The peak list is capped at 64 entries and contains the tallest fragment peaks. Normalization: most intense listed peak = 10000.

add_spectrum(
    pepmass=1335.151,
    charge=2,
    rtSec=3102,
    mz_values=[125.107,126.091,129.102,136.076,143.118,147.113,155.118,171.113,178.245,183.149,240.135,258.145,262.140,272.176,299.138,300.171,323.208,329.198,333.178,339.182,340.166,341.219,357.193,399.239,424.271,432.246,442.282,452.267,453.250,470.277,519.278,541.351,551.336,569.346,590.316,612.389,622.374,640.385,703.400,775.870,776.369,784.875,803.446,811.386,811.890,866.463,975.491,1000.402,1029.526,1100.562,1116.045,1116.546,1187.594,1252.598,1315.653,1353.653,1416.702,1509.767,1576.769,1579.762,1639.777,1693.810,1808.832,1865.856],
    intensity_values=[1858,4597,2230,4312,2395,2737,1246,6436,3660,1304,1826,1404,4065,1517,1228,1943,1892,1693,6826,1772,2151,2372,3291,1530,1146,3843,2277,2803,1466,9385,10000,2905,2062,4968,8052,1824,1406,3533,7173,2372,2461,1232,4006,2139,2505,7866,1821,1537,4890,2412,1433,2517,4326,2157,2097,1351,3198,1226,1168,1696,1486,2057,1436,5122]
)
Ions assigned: 147.113 = y1 +K, 262.140 = y2 +D, 333.178 = y3 +A, 432.246 = y4 +V, 519.278 = y5 +S, 590.316 = y6 +A, 703.400 = y7 +L, 866.463 = y8 +Y, 1029.526 = y9 +Y, 1100.562 = y10 +A, 1187.594 = y11 +S, 1315.653 = y12 +Q, 1416.702 = y13 +T, 1579.762 = y14 +Y, 1693.810 = y15 +N, 1808.832 = y16 +D, 1865.856 = y17 +G, 129.102 = y1-H2O, 776.369 = b13-H2O²⁺, 811.890 = b14-H2O²⁺, 143.118 = internal VA-CO, 171.113 = internal VA, 240.135 = internal ASV-H2O, 258.145 = internal ASV, 272.176 = internal WI-CO, 300.171 = internal WI, 399.239 = internal WIV, 470.277 = internal WIVA, 136.076 = imm Y
Candidates, best first:
- K(+43.01)WIVAYGDNYTQSAYYLASVADK	likely, 70%
Observed mass: 2668.287 Da

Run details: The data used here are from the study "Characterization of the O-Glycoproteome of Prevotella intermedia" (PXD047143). Sample organism: Prevotella intermedia ATCC 25611 = DSM 20706. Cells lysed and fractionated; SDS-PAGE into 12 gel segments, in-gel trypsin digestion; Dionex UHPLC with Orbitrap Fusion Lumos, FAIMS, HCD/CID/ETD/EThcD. Sample details: strain: ATCC 25611. Protein cleavage by trypsin. Data were collected on Orbitrap Fusion Lumos.